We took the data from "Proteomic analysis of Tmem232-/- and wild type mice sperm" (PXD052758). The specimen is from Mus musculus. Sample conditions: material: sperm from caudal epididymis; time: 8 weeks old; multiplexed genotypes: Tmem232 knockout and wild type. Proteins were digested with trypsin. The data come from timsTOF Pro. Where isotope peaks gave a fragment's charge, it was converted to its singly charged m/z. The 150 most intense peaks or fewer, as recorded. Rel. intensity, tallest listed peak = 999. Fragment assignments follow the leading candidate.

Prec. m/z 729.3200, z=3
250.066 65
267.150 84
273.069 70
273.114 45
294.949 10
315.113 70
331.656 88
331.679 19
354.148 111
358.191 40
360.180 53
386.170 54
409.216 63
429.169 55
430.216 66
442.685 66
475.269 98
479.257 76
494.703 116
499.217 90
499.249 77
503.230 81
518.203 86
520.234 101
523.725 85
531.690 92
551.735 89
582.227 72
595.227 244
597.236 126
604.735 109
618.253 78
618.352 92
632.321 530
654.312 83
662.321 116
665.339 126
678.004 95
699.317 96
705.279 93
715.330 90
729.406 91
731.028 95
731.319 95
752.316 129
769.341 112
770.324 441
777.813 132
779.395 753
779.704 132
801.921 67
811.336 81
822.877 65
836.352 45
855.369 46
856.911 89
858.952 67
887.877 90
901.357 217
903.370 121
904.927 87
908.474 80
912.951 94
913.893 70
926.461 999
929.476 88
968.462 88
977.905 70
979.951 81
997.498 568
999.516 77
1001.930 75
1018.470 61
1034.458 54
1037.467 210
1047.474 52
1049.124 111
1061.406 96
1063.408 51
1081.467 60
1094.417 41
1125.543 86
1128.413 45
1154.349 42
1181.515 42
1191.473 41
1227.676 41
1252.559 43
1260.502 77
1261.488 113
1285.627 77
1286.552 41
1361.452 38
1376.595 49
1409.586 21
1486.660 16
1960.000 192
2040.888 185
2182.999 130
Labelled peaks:
  632.321 y5
  779.395 y6 +F
  926.461 y7 +F
  997.498 y8 +A
  499.249 y8++
  1125.543 y9 +Q
  770.324 b7
  901.357 b8 +M
  1061.406 b9 +C[+57.0215]
  595.227 b10++ +Q
  1260.502 b11 +A
  777.813 b13++ +FF
  1486.660 y12-NH3
  752.316 b7-H2O
Putative peptide: IHGNTC[+57.0215]SMC[+57.0215]QAFFIQEDK - 0.90
Modified residues: carbamidomethylation on C6 and carbamidomethylation on C9; Chemical formula: C92H140N26O30S3; Precursor mass error: -0.4 ppm; Intensity explained: 39%; Backbone bonds with an ion: 7 of 17; Protein's organism: Mus musculus